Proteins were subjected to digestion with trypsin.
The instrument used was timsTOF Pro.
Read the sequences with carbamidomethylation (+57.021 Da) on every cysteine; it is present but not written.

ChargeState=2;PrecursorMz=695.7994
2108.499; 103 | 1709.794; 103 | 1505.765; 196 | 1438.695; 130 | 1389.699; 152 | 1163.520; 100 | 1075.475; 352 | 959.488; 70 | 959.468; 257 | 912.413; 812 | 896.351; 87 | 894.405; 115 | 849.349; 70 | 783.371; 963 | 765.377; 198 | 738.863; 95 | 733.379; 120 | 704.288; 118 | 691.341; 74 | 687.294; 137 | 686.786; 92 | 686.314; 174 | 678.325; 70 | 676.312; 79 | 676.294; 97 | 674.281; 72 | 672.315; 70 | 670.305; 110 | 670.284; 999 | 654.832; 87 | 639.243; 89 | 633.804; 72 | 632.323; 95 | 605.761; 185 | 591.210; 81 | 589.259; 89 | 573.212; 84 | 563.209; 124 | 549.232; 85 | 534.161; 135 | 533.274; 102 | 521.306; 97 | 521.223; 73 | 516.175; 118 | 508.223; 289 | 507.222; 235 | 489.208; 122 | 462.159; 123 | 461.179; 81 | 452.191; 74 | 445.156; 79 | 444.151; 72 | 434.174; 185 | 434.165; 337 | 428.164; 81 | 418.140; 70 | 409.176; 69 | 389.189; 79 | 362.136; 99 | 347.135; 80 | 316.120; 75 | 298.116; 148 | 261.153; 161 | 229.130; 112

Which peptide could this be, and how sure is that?
GGNSYEIYDMNK
Estimated confidence: 0.99

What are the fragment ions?
261.153 y_2; 298.116 b_4-H2O; 316.120 b_4; 461.179 b_5-H2O; 462.159 b_5-NH3; 489.208 y_4-H2O; 507.222 y_4; 521.223 int EIYD; 591.210 b_6-NH3; 670.284 y_5; 686.786 precursor-H2O++; 687.294 precursor-NH3++; 704.288 b_7-NH3; 783.371 y_6; 894.405 y_7-H2O; 912.413 y_7; 1075.475 y_8

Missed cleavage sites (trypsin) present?
Missed cleavages: none.